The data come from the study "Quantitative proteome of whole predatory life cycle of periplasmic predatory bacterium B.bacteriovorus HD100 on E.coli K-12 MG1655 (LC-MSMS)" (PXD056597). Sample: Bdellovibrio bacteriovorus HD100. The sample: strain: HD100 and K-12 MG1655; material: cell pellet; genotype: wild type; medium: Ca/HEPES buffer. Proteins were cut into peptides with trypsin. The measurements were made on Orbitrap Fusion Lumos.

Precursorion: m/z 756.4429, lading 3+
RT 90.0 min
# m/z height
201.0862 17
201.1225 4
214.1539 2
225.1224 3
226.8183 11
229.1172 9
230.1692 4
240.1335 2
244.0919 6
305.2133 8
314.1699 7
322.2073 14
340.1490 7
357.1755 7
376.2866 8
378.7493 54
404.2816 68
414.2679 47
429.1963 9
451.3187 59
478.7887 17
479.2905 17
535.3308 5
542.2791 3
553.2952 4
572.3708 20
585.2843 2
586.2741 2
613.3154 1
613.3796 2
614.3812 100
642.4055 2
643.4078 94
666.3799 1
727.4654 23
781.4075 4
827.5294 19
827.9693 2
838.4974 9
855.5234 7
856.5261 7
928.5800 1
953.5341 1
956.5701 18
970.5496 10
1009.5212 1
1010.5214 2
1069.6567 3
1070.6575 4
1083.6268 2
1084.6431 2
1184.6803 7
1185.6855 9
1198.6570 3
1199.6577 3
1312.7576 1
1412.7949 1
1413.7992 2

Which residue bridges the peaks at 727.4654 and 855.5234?
A gap of 128.0580 fits glutamine (Q), residue mass 128.0586.

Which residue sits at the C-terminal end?
K, that is, lysine.

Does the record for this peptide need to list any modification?
Yes, report a TMTpro tag on the N-terminus and a TMTpro tag on K15.

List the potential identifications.
#1 (+304.21)-VPAALAELDLDQLYK(+304.21) [0.99]

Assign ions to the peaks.
614.3812: y2, 643.4078: b4, 404.2816: b1, 451.3187: y1, 727.4654: y3, 572.3708: b3, 827.5294: b6, 956.5701: b7, 201.0862: internal AE, 970.5496: y5, 1185.6855: b9 isotope, 429.1963: internal AELD, 838.4974: y4-NH3, 229.1172: internal LD, 305.2133: intact tag, 376.2866: a1, 856.5261: y4 isotope, 357.1755: internal LDQ, 855.5234: y4, 314.1699: internal LAE, 1184.6803: b9, 244.0919: internal DQ, 201.1225: internal LD-CO, 553.2952: internal PAALAE, 1199.6577: y7 isotope, 1198.6570: y7, 1069.6567: b8, 1413.7992: b11 isotope, 1083.6268: y6, 240.1335: internal PAA, 928.5800: a7, 1412.7949: b11

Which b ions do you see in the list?
b1, b3, b4, b6, b7, b8, b9 and b11.